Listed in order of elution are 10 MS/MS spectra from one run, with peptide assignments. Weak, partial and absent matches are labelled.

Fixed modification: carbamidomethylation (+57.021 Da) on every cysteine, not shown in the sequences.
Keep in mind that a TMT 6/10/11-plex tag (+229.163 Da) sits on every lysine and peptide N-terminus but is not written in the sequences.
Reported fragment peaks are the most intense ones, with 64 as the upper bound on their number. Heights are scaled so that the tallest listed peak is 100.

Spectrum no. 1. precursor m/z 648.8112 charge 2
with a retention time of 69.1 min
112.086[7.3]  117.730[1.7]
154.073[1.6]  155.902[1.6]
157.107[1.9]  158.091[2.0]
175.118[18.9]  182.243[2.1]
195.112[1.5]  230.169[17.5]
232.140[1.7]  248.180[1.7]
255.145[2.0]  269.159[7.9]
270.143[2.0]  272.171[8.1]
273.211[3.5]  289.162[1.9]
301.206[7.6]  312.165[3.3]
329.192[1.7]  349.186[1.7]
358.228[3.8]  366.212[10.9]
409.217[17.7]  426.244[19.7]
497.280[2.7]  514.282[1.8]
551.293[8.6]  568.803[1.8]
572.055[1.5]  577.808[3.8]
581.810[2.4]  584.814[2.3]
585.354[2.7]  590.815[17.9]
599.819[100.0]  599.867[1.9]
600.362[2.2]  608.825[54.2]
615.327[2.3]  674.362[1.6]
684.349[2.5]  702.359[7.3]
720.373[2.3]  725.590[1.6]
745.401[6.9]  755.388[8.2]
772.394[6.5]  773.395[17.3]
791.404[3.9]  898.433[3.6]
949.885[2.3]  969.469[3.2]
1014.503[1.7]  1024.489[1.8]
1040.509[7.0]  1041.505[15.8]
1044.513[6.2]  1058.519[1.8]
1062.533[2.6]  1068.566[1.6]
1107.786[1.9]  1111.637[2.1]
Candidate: AGS[Phospho]STSAPPGR [0.95]
What each peak is: 112.086 (imm R-NH3); 157.107 (y1-H2O); 158.091 (y1-NH3); 175.118 (y1); 195.112 (internal PP); 230.169 (intact tag); 232.140 (y2); 273.211 (a1); 301.206 (b1); 312.165 (y3-NH3); 329.192 (y3); 358.228 (b2); 409.217 (y4-NH3); 426.244 (y4); 497.280 (y5); 514.282 (b4-H3PO4); 599.819 (precursor-H3PO4²⁺); 615.327 (b5-H3PO4); 702.359 (b6-H3PO4); 772.394 (y8); 773.395 (b7-H3PO4); 898.433 (y10-H3PO4)

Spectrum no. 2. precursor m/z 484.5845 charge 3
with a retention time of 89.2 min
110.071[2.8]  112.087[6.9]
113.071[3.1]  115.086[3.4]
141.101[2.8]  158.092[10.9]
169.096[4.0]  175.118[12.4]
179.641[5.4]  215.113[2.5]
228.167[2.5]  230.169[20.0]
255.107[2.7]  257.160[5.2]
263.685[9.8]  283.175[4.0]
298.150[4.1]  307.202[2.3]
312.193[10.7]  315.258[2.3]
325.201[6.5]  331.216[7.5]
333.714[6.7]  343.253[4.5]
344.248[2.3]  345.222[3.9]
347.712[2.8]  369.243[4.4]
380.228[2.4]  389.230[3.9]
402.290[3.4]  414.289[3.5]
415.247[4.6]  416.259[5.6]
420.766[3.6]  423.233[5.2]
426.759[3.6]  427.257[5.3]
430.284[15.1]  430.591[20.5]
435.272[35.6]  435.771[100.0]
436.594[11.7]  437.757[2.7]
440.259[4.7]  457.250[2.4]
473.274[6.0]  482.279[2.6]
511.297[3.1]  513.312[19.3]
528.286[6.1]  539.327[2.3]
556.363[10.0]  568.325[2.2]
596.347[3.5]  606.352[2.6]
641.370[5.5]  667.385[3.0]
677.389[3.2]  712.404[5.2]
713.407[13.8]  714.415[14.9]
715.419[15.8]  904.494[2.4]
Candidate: RPAS[Phospho]AM[Oxidation]PALGR [0.90]
What each peak is: 112.087 (imm R-NH3); 158.092 (y1-NH3); 175.118 (y1); 215.113 (y2-NH3); 230.169 (intact tag); 257.160 (y5²⁺); 312.193 (b4-H3PO4²⁺); 345.222 (y3); 347.712 (b5-H3PO4²⁺); 416.259 (y4); 513.312 (y5); 596.347 (y6-CH4SO); 667.385 (y7-CH4SO)

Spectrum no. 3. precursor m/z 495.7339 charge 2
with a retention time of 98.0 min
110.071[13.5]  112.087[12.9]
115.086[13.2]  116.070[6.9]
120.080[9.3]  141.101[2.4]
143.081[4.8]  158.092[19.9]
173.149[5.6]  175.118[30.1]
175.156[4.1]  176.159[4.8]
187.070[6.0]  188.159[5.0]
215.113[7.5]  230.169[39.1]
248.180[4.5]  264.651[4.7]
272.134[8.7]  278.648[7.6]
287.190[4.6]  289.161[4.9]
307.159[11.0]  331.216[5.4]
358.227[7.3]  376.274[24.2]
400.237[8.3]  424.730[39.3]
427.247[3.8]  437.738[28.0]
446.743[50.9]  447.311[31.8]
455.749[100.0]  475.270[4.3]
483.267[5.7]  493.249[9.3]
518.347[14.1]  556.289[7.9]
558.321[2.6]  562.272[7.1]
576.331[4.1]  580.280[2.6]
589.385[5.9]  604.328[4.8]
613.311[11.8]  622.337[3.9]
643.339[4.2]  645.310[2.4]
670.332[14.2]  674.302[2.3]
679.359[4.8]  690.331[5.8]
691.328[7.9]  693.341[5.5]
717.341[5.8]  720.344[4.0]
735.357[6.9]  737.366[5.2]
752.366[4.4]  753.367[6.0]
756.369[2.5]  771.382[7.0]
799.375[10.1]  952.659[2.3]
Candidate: TS[Phospho]GFGGR [0.95]
What each peak is: 112.087 (imm R-NH3); 120.080 (imm F); 158.092 (y1-NH3); 175.118 (y1); 215.113 (y2-NH3); 230.169 (intact tag); 272.134 (y3-NH3); 289.161 (y3); 331.216 (b1); 400.237 (b2-H3PO4); 446.743 (precursor-H3PO4²⁺); 493.249 (y5); 562.272 (y6-H3PO4); 604.328 (b4-H3PO4)

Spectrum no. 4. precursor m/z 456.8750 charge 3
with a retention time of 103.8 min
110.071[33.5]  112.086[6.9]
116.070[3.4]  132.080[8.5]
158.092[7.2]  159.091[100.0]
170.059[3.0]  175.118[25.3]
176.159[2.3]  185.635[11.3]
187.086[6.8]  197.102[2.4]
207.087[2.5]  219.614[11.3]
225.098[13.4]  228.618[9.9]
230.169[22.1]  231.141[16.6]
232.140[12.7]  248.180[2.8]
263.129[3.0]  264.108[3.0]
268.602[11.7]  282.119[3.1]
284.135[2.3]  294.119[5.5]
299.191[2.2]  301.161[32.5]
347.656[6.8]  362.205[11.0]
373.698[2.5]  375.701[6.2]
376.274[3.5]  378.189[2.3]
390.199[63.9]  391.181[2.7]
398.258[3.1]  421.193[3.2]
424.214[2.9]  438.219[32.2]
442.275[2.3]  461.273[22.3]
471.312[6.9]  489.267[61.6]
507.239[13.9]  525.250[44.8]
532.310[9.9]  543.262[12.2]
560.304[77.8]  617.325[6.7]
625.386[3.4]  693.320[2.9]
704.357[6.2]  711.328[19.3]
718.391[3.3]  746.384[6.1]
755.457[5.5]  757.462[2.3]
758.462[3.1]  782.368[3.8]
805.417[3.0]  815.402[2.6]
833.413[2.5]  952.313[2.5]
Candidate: CVAWSHS[Phospho]GR [0.99]
What each peak is: 110.071 (imm H); 112.086 (imm R-NH3); 158.092 (y1-NH3); 159.091 (imm W); 175.118 (y1); 197.102 (internal SH-CO); 207.087 (internal SH-H2O); 219.614 (y4-H3PO4²⁺); 225.098 (internal SH); 230.169 (intact tag); 232.140 (y2); 263.129 (y5-H3PO4²⁺); 268.602 (y4²⁺); 294.119 (y7³⁺); 301.161 (y3-H3PO4); 362.205 (a1); 390.199 (b1); 424.214 (precursor-H3PO4³⁺); 438.219 (y4-H3PO4); 461.273 (a2); 489.267 (b2); 525.250 (y5-H3PO4); 532.310 (a3); 560.304 (b3); 711.328 (y6-H3PO4); 718.391 (a4); 746.384 (b4); 782.368 (y7-H3PO4); 805.417 (a5); 815.402 (b5-H2O); 833.413 (b5)

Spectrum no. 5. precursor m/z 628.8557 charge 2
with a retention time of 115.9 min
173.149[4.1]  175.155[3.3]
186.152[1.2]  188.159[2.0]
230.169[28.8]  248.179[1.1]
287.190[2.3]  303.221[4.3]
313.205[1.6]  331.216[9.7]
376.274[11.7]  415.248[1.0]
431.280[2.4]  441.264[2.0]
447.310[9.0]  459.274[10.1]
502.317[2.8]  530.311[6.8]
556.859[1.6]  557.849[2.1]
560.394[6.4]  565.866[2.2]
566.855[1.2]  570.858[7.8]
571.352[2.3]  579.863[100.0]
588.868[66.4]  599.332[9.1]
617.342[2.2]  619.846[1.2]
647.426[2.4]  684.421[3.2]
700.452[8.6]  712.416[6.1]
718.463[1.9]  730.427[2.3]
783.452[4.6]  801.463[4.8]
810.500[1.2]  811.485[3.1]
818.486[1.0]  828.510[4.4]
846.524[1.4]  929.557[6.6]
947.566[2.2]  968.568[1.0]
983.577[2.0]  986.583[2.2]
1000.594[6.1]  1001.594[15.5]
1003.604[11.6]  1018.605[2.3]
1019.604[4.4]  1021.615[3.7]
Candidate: TQAS[Phospho]LAK [0.98]
What each peak is: 230.169 (intact tag); 303.221 (a1); 331.216 (b1); 376.274 (y1); 431.280 (a2); 441.264 (b2-H2O); 447.310 (y2); 459.274 (b2); 502.317 (a3); 530.311 (b3); 560.394 (y3); 579.863 (precursor-H3PO4²⁺); 599.332 (b4-H3PO4); 619.846 (precursor-H2O²⁺); 700.452 (y5-H3PO4); 712.416 (b5-H3PO4); 783.452 (b6-H3PO4); 828.510 (y6-H3PO4)

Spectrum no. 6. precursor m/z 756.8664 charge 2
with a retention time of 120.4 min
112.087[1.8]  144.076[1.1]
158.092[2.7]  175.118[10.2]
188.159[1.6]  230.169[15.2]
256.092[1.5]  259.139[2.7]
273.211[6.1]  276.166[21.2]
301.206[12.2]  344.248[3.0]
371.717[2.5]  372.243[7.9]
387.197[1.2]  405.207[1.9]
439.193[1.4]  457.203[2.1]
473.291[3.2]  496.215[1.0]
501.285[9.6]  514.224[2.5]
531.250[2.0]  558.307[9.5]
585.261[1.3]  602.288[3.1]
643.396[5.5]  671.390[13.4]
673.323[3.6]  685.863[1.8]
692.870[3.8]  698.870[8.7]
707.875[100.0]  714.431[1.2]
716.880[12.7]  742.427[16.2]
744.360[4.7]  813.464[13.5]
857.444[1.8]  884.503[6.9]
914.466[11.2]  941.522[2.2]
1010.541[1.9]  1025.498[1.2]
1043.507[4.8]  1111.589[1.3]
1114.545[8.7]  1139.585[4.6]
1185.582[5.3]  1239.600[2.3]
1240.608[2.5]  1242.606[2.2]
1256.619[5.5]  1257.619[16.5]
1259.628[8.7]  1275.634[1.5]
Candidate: AAEGLAAAGS[Phospho]ETR [0.99]
What each peak is: 112.087 (imm R-NH3); 158.092 (y1-NH3); 175.118 (y1); 230.169 (intact tag); 259.139 (y2-NH3); 273.211 (a1); 276.166 (y2); 301.206 (b1); 344.248 (a2); 372.243 (b2); 387.197 (y3-H2O); 405.207 (y3); 473.291 (a3); 501.285 (b3); 531.250 (y5-H3PO4); 558.307 (b4); 602.288 (y6-H3PO4); 643.396 (a5); 671.390 (b5); 673.323 (y7-H3PO4); 707.875 (precursor-H3PO4²⁺); 714.431 (a6); 742.427 (b6); 744.360 (y8-H3PO4); 813.464 (b7); 857.444 (y9-H3PO4); 884.503 (b8); 914.466 (y10-H3PO4); 941.522 (b9); 1010.541 (b10-H3PO4); 1043.507 (y11-H3PO4); 1114.545 (y12-H3PO4); 1139.585 (b11-H3PO4)

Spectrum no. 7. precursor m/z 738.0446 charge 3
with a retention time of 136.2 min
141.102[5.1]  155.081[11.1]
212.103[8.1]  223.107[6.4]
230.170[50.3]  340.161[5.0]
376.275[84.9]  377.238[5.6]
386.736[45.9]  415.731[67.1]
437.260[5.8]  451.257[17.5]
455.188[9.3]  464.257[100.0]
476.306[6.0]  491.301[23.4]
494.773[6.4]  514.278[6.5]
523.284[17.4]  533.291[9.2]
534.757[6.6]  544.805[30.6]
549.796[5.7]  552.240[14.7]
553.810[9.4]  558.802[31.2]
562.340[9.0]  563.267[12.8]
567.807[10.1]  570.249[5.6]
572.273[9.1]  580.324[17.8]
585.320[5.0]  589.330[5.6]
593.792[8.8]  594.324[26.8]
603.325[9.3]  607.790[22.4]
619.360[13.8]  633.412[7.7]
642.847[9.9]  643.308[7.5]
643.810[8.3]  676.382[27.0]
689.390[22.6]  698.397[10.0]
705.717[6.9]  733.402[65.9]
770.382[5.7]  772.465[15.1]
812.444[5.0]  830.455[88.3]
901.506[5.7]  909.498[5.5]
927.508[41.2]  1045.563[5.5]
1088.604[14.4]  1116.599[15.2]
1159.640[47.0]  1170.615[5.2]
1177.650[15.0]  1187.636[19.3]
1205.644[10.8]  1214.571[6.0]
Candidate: FVRGT[Phospho]ESGAAPPGGGADK [0.99]
What each peak is: 155.081 (internal PG); 212.103 (internal PGG); 230.170 (intact tag); 340.161 (internal PGGGA); 376.275 (y1); 377.238 (b1); 386.736 (b5-H3PO4²⁺); 415.731 (y7²⁺); 451.257 (b6-H3PO4²⁺); 455.188 (internal PGGGAD); 464.257 (y8²⁺); 476.306 (b2); 491.301 (y2); 494.773 (b7-H3PO4²⁺); 523.284 (b8-H3PO4²⁺); 534.757 (b7-H2O²⁺); 558.802 (b9-H3PO4²⁺); 562.340 (y3); 563.267 (b8-H2O²⁺); 572.273 (b8²⁺); 594.324 (b10-H3PO4²⁺); 607.790 (b9²⁺); 619.360 (y4); 642.847 (b11-H3PO4²⁺); 643.308 (b10²⁺); 643.810 (b10²⁺ 13C); 676.382 (y5); 733.402 (y6); 772.465 (b5-H3PO4); 812.444 (y7-H2O); 830.455 (y7); 901.506 (b6-H3PO4); 909.498 (y8-H2O); 927.508 (y8); 1045.563 (b8-H3PO4); 1116.599 (b9-H3PO4); 1187.636 (b10-H3PO4); 1214.571 (b9)

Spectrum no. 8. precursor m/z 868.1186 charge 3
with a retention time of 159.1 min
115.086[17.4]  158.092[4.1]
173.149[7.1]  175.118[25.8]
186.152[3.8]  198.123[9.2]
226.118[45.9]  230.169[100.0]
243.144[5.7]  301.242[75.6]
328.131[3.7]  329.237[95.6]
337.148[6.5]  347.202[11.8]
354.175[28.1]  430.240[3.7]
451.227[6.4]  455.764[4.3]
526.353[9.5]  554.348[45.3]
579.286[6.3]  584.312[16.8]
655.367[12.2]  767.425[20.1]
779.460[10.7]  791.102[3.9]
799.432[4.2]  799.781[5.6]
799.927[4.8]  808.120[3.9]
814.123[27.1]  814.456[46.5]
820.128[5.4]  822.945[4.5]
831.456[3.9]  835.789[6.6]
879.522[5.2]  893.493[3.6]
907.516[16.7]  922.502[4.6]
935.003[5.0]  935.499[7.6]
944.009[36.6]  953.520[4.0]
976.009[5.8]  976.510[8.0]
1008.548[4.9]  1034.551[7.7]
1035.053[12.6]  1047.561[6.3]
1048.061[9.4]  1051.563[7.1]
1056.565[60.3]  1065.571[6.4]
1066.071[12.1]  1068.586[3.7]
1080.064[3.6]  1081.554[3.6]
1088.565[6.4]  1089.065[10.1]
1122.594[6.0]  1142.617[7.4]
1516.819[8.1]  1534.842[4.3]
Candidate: VPQPQQPTM[Oxidation]LAGTGIRPGT[Phospho]ATR [0.80]; alternatively VPQPQQPTM[Oxidation]LAGTGIRPGTAT[Phospho]R [0.05]
What each peak is under the best match: 158.092 (y1-NH3); 175.118 (y1); 230.169 (intact tag); 301.242 (a1); 329.237 (b1); 347.202 (y3); 354.175 (internal QPQ); 430.240 (y4-H3PO4); 451.227 (internal PQPQ); 455.764 (y9-H3PO4²⁺); 526.353 (a3); 554.348 (b3); 579.286 (internal PQPQQ); 584.312 (y6-H3PO4); 779.460 (b5); 799.432 (y16-H3PO4²⁺); 799.927 (y16-H3PO4²⁺ 13C); 879.522 (a6); 907.516 (b6); 976.009 (y19-H3PO4²⁺); 976.510 (y19-H3PO4²⁺ 13C); 1068.586 (y11-H3PO4); 1088.565 (y21-H3PO4²⁺); 1089.065 (y21-H3PO4²⁺ 13C)

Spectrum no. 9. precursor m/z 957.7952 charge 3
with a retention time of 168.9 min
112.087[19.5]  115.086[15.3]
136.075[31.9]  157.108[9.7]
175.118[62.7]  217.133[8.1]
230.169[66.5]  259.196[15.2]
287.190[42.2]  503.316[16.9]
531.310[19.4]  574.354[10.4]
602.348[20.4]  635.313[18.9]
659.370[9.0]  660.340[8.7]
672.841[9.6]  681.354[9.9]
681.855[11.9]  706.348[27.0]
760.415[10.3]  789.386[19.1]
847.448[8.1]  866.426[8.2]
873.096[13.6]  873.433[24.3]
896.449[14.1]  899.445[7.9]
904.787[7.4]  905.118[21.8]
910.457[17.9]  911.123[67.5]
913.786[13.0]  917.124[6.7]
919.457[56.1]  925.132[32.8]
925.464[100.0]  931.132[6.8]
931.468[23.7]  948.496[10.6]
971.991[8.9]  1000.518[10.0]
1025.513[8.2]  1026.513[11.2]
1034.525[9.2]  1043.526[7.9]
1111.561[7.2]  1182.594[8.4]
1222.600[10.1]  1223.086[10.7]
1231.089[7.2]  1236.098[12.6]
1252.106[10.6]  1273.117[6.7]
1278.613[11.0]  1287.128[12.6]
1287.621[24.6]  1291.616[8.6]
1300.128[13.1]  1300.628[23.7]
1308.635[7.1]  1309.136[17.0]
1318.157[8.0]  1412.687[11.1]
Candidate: GPFAGTSTYATEYRPRT[Phospho]APAYER [0.98]
What each peak is: 112.087 (imm R-NH3); 136.075 (imm Y); 157.108 (y1-H2O); 175.118 (y1); 230.169 (intact tag); 259.196 (a1); 287.190 (b1); 503.316 (a3); 531.310 (b3); 574.354 (a4); 602.348 (b4); 635.313 (y5); 659.370 (b5); 681.354 (y11-H3PO4²⁺); 681.855 (y11-H3PO4²⁺ 13C); 706.348 (y6); 760.415 (b6); 789.386 (y7-H3PO4); 847.448 (b7); 866.426 (b14²⁺); 925.132 (precursor-H3PO4³⁺); 925.464 (precursor-H3PO4³⁺ 13C); 948.496 (b8); 1034.525 (b17-H3PO4²⁺); 1111.561 (b9); 1182.594 (b10); 1278.613 (y10-H2O); 1300.128 (b22-H3PO4²⁺); 1300.628 (b22-H3PO4²⁺ 13C); 1412.687 (b12)

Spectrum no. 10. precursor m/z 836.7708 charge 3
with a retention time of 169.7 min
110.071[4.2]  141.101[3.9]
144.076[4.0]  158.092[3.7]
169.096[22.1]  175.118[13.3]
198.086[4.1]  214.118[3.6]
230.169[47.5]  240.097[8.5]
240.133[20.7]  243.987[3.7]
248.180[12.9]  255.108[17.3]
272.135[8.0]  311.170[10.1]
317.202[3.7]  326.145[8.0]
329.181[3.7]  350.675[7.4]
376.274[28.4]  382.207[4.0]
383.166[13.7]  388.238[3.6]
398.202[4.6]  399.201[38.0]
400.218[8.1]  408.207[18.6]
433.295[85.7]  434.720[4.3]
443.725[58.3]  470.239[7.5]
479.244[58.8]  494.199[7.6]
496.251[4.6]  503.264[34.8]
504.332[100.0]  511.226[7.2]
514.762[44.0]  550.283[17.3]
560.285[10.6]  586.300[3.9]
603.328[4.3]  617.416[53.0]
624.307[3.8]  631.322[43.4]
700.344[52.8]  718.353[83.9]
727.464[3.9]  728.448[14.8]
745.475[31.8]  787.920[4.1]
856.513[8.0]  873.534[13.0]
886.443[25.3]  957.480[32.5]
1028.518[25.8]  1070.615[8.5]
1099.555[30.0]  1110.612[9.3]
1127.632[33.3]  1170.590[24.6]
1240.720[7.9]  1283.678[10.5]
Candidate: SADGASPAAAAAIGS[Phospho]QQQLAGK [0.99]
What each peak is: 141.101 (internal PA-CO); 169.096 (internal PA); 214.118 (internal AAA); 230.169 (intact tag); 240.133 (internal PAA); 311.170 (internal PAAA); 317.202 (b1); 376.274 (y1); 382.207 (internal PAAAA); 388.238 (b2); 433.295 (y2); 503.264 (b3); 504.332 (y3); 560.285 (b4); 603.328 (a5); 617.416 (y4); 631.322 (b5); 700.344 (b6-H2O); 718.353 (b6); 728.448 (y5-NH3); 745.475 (y5); 856.513 (y6-NH3); 873.534 (y6); 886.443 (b8); 957.480 (b9); 1028.518 (b10); 1070.615 (y8-H3PO4); 1099.555 (b11); 1127.632 (y9-H3PO4); 1170.590 (b12); 1240.720 (y10-H3PO4); 1283.678 (b13)

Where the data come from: Organism: Chlamydomonas reinhardtii. Sample conditions: method: TMT 6-plex, Q Exactive Plus. The peptides come from proteins digested with trypsin. Fragmentation method: HCD.